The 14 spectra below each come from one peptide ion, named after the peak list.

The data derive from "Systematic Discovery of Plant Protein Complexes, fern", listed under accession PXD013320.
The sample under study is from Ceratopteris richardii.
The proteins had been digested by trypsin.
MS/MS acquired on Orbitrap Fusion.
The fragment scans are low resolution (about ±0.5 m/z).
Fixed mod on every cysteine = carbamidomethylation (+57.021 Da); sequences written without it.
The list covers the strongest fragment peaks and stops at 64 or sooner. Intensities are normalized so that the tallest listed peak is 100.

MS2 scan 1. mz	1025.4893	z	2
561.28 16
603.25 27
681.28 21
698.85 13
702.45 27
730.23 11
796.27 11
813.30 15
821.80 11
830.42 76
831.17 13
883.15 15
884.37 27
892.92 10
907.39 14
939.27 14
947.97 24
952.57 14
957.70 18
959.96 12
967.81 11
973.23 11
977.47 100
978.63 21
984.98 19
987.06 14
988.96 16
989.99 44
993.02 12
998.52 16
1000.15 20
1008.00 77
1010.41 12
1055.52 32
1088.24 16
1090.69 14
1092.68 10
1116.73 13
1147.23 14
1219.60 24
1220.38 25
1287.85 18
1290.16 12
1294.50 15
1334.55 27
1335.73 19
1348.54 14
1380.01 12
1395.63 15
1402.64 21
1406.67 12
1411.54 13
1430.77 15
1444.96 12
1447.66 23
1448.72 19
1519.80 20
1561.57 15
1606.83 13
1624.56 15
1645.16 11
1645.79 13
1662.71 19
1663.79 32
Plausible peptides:
#1 GVETGSNADEIFQVNTGPSK (confidence 99%)
Modifications: none | Elemental formula: C86H136N24O34 | Source protein: Uncharacterized protein (KP509_33G040900, A0A8T2QQ18) | Precursor neutral mass: 2048.964 Da
Ion assignments: y6 (603.25); y7 (702.45); b9-18 (813.30); y8 (830.42); y17^2+ (883.15); y9 (977.47); y9 isotope (978.63); b11-18 (1055.52); y10 (1090.69); y11 (1219.60); b12 (1220.38); y12 (1334.55); y12 isotope (1335.73); b13 (1348.54); b14 (1447.66); b14 isotope (1448.72); y14 (1519.80); b15 (1561.57); y15 (1606.83); y16-18 or b16-17 (1645.79); b16 (1662.71); y16 (1663.79)

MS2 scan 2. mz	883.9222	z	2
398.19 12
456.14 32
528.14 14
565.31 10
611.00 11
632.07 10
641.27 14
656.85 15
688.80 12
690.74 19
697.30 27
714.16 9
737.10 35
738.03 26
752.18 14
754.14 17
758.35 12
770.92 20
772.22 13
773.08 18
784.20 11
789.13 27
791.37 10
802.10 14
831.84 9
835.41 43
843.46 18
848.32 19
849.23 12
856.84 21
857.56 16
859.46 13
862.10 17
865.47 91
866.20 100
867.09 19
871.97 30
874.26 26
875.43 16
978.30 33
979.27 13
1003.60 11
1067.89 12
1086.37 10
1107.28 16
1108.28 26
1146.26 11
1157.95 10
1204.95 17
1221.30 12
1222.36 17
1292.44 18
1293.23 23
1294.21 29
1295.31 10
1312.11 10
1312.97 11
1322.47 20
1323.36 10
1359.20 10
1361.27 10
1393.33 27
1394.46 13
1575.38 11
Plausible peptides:
#1 EMIATNEIQDGGSFVR (confidence 99%)
Modifications: none | Elemental formula: C74H119N21O27S | Source protein: Phosphoinositide phospholipase C (KP509_05G054300, A0A8T2UNS7) | Precursor neutral mass: 1765.830 Da
Ion assignments: b5-18 (528.14); y5 (565.31); a6 (632.07); y13^2+ (697.30); y7 (737.10); b7-17 (772.22); b7 (789.13); y8 (865.47); y9 (978.30); y9 isotope (979.27); y10 (1107.28); y11 (1221.30); y12 (1322.47); y12 isotope (1323.36); y13 (1393.33); y13 isotope (1394.46)

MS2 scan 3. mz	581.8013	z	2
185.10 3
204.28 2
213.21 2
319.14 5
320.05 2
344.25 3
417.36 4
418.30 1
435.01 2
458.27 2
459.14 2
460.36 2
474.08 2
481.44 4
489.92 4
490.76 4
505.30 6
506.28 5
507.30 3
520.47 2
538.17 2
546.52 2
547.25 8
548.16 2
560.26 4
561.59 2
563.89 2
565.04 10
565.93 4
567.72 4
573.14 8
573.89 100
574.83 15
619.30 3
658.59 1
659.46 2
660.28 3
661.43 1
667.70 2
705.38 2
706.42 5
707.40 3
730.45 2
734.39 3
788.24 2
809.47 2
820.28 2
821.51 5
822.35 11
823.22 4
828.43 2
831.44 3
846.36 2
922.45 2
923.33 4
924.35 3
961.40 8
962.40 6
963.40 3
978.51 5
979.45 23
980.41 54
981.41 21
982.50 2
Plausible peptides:
#1 AIGTDSISVDGK (confidence 90%)
Modifications: none | Elemental formula: C48H83N13O20 | Source protein: Glyceraldehyde-3-phosphate dehydrogenase (KP509_26G001300, A0A8T2RJF9) | Precursor neutral mass: 1161.588 Da
Ion assignments: b2 (185.10); y2 (204.28); y3 (319.14); b5 (458.27); y5 (505.30); precursor-18^2+ (573.14); y7 (705.38); y10-17 (961.40); y10 (978.51)

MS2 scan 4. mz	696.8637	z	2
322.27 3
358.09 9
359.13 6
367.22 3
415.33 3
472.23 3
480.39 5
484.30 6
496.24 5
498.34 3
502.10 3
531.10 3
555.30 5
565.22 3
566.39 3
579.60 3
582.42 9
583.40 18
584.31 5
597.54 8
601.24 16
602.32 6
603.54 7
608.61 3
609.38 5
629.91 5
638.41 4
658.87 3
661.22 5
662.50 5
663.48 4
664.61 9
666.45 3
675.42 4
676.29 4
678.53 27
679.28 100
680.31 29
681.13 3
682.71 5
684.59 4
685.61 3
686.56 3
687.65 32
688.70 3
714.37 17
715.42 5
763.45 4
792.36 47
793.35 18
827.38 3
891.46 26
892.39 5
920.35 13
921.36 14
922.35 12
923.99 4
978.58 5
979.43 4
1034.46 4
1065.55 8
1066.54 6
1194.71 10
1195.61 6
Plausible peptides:
#1 VVESSVLPEMFR (confidence 99%)
Modifications: none | Elemental formula: C62H101N15O19S | Source protein: Aconitate hydratase (KP509_10G044400, A0A8T2TYH3) | Precursor neutral mass: 1391.713 Da
Ion assignments: y2 (322.27); b4 (415.33); b5-18 (484.30); y4-17 (565.22); y4 (582.42); b6-18 (583.40); b6-18 isotope (584.31); b6 (601.24); b6 isotope (602.32); y5-18 (661.22); y5 (679.28); y5 isotope (680.31); precursor-18^2+ (687.65); b7 (714.37); b7 isotope (715.42); y6 (792.36); y6 isotope (793.35); y7 (891.46); y7 isotope (892.39); y8 (978.58); y9 (1065.55); y9 isotope (1066.54); y10 (1194.71); y10 isotope (1195.61)

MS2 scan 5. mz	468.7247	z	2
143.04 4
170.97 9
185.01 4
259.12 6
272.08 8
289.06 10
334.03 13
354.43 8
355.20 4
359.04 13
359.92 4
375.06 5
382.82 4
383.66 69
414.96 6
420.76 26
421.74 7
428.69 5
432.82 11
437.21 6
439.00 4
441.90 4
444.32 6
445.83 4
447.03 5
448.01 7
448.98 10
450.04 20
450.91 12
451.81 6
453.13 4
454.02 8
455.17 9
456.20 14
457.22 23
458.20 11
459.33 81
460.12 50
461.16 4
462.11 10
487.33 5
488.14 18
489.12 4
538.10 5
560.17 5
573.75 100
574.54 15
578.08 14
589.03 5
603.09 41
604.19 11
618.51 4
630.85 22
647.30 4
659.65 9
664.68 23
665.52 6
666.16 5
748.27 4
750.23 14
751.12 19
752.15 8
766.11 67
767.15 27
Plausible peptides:
#1 GLYDESPR (confidence 99%)
Modifications: none | Elemental formula: C40H61N11O15 | Precursor neutral mass: 935.435 Da
Ion assignments: a2 (143.04); b2 (170.97); y2 (272.08); b3 (334.03); y3 (359.04); y3 isotope (359.92); y6^2+ (383.66); b4 (448.98); precursor-18^2+ (459.33); y4 (488.14); y4 isotope (489.12); b5-18 (560.17); b5 (578.08); y5 (603.09); y5 isotope (604.19); y6-18 (748.27); y6 (766.11); y6 isotope (767.15)

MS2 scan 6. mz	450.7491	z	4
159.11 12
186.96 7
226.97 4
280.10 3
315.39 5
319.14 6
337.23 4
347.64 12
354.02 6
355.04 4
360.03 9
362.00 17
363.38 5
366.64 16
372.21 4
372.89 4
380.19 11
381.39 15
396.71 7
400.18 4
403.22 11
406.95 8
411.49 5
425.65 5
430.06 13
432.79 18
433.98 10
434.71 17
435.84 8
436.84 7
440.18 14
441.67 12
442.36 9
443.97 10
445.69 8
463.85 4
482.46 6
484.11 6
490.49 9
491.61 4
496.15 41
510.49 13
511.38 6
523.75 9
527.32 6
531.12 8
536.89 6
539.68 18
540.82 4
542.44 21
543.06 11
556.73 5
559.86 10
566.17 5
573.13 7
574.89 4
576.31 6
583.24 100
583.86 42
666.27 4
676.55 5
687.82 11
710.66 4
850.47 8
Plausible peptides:
#1 SARPPGRPLGGPGGDRPR (confidence 99%)
Modifications: none | Elemental formula: C75H126N30O22 | Source protein: Plectin/eS10 N-terminal domain-containing protein (KP509_11G066500, A0A8T2TQ80) | Precursor neutral mass: 1798.967 Da
Ion assignments: b2 (159.11); b7^2+ (362.00); y9^2+ (434.71); y15^3+ (496.15); b16^3+ (510.49); b11^2+ (523.75); y11^2+ (539.68); y4 or b17^3+ (543.06); y5-17 (583.24)

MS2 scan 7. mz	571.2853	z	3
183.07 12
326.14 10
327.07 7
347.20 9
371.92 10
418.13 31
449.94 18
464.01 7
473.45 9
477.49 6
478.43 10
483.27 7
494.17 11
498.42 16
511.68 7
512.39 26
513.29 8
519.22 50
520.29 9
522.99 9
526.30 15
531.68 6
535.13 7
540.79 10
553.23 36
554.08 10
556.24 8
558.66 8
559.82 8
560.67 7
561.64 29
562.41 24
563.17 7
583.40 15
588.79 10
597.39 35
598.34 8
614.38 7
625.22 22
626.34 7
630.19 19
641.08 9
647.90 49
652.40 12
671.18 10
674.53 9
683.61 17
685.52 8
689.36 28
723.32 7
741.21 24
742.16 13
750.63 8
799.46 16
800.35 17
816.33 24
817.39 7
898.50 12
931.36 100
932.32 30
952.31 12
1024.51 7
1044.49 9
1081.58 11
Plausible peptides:
#1 VDDHIGIAMAGLTADGR (confidence 99%)
Modifications: none | Elemental formula: C71H118N22O25S | Source protein: Proteasome subunit alpha type (KP509_06G076500, A0A8T2UHY3) | Precursor neutral mass: 1710.834 Da
Ion assignments: y3 (347.20); y4 (418.13); b10^2+ (512.39); y5 (519.22); y5 isotope (520.29); b11-18^2+ (531.68); b11^2+ (540.79); b12^2+ (597.39); b13^2+ (647.90); b14-18^2+ (674.53); y7 (689.36); b9 (952.31)

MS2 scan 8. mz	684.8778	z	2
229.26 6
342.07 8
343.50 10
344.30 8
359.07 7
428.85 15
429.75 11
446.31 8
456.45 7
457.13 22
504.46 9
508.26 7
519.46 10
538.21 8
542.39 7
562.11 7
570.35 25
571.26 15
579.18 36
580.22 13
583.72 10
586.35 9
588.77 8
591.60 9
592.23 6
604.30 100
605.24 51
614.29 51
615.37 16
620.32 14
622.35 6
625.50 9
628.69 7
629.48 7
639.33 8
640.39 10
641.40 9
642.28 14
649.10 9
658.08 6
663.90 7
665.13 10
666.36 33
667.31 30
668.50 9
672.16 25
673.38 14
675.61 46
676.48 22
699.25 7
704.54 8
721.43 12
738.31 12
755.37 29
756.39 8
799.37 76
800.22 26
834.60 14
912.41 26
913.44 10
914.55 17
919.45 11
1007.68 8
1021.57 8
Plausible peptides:
#1 LDDLINAPASLAR (confidence 99%)
Modifications: none | Elemental formula: C59H101N17O20 | Source protein: phosphoenolpyruvate carboxylase (KP509_20G053500, A0A8T2SG43) | Precursor neutral mass: 1367.741 Da
Ion assignments: y3 (359.07); y4 (446.31); b4 (457.13); a5 (542.39); b5 (570.35); y6 (614.29); y6 isotope (615.37); b6-18 (666.36); precursor-18^2+ (675.61); b7-17 (738.31); b7 (755.37); b7 isotope (756.39); y8 (799.37); y8 isotope (800.22); y9 (912.41); y9 isotope (913.44)

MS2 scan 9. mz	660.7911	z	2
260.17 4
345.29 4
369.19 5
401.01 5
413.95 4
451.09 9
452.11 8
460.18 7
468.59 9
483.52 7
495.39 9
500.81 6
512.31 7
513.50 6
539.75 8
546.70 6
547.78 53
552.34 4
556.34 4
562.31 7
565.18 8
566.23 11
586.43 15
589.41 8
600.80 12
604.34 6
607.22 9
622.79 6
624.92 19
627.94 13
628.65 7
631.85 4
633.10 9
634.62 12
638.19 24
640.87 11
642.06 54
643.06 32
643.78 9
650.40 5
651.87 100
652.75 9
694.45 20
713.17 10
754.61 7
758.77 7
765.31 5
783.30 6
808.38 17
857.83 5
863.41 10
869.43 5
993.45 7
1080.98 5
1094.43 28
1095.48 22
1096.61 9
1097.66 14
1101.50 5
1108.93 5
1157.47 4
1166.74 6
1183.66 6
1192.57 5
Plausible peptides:
#1 HSSDEESMASIK (confidence 90%)
Modifications: none | Elemental formula: C52H85N15O23S | Source protein: Uncharacterized protein (KP509_34G055000, A0A8T2QK62) | Precursor neutral mass: 1319.568 Da
Ion assignments: y2 (260.17); b5 (556.34); precursor-18^2+ (651.87); y7 (765.31); y11 (1183.66)

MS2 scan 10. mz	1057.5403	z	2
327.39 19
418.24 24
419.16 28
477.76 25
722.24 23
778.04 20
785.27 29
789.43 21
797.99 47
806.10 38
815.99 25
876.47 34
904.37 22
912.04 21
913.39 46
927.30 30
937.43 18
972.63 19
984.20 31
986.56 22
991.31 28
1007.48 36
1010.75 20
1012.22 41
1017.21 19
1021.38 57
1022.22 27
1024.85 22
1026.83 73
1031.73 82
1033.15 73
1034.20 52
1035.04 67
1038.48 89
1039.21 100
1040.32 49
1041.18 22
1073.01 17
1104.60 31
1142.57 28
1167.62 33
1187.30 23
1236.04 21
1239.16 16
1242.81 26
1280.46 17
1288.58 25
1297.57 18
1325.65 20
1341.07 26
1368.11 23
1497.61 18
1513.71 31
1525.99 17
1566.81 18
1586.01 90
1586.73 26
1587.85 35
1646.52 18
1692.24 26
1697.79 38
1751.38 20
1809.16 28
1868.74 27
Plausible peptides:
#1 GADADVPLSEQTISQALATAR (confidence 90%)
Modifications: none | Elemental formula: C88H148N26O34 | Source protein: Coatomer subunit zeta (KP509_25G075600, A0A8T2RTT8) | Precursor neutral mass: 2113.066 Da
Ion assignments: y4 (418.24); b10-18 (937.43); y10 (1031.73); y11-17 (1142.57); b13-17 (1280.46); y12 (1288.58); b13 (1297.57); b16-17 (1566.81); y15 (1586.01); b19 (1868.74)

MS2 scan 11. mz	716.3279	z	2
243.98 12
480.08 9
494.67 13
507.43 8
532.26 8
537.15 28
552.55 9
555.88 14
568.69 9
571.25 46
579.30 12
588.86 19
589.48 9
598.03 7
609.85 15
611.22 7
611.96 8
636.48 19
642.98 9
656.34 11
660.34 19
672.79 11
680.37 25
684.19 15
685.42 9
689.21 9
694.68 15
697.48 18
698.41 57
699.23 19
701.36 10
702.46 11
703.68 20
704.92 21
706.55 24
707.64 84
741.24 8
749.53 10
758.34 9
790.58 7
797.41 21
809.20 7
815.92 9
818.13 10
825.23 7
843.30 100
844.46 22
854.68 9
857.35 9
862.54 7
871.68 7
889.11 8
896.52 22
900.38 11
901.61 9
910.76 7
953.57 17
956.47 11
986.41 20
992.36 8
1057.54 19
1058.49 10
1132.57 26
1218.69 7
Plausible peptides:
#1 GWMTIYTTSDEK (confidence 99%)
Modifications: none | Elemental formula: C63H94N14O22S | Source protein: Phospholipase A1 (KP509_02G036600, A0A8T2V7W8) | Precursor neutral mass: 1430.641 Da
Ion assignments: b2 (243.98); b5-18 (571.25); y5 (579.30); b5 (589.48); y6 (680.37); precursor-18^2+ (707.64); y7 (843.30); y7 isotope (844.46); y8 (956.47); y9 (1057.54); y9 isotope (1058.49)

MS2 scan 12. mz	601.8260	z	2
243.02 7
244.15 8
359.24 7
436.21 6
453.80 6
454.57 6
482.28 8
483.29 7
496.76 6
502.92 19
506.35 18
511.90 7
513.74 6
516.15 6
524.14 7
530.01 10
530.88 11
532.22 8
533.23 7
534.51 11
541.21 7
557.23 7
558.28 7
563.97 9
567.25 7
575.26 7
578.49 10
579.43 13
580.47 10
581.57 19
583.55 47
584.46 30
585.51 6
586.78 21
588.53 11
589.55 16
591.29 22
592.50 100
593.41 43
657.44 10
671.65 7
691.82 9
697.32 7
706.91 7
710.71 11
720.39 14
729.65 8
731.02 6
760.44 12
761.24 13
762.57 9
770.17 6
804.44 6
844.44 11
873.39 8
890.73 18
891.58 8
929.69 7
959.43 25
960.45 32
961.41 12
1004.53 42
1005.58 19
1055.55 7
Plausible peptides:
#1 VVNGIDVFDPK (confidence 99%)
Modifications: none | Elemental formula: C55H87N13O17 | Precursor neutral mass: 1201.637 Da
Ion assignments: y2 (244.15); y3 (359.24); y9^2+ (502.92); y4 (506.35); precursor-18^2+ (592.50); b7 (697.32); y6 (720.39); b8 (844.44); y8-17 (873.39); y8 (890.73); y8 isotope (891.58); b9 (959.43); y9 (1004.53); y9 isotope (1005.58)

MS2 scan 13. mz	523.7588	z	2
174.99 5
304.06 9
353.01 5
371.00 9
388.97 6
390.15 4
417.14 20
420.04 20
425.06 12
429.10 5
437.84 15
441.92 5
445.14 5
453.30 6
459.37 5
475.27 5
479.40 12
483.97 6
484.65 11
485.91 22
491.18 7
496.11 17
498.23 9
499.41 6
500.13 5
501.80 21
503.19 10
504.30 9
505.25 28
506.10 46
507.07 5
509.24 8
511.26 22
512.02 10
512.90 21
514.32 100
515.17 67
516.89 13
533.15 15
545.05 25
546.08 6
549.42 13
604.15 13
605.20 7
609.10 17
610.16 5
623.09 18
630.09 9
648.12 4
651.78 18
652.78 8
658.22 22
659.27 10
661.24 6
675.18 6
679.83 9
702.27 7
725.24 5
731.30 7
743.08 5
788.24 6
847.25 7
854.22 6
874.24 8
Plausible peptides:
#1 GDSELQLER (confidence 95%)
Modifications: none | Elemental formula: C42H71N13O18 | Source protein: Tubulin beta chain (KP509_04G088300, A0A8T2UXR7) | Precursor neutral mass: 1045.503 Da
Ion assignments: y1 (174.99); y2 (304.06); b4-18 (371.00); b4 (388.97); y3 (417.14); y7^2+ (437.84); b5-18 (483.97); precursor-18^2+ (514.32); y4 (545.05); y4 isotope (546.08); b6 (630.09); y5 (658.22); y5 isotope (659.27); b7-18 (725.24); b7 (743.08); b8-18 (854.22); y7 (874.24)

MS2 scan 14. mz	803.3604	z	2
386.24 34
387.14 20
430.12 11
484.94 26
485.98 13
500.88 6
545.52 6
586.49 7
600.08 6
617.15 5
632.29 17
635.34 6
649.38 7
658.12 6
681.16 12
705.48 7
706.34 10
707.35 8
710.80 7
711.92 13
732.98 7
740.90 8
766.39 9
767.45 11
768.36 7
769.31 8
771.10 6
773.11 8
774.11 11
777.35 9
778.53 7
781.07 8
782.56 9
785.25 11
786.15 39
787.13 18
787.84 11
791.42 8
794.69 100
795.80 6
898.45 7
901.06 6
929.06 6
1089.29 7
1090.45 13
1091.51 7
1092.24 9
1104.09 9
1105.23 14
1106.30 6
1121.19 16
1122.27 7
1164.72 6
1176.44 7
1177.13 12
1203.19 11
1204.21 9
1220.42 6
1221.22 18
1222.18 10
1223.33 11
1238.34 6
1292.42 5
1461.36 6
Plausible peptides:
#1 QDADSPSEAGYVPNR (confidence 90%)
Modifications: none | Elemental formula: C66H100N20O27 | Source protein: non-specific serine/threonine protein kinase (KP509_24G066200, A0A8T2RY73) | Precursor neutral mass: 1604.706 Da
Ion assignments: y3 (386.24); b4 (430.12); y4 (484.94); y6 (705.48); b9 (901.06); y10 (1089.29); b11 (1121.19); b11 isotope (1122.27); y11 (1176.44); b12 (1220.42)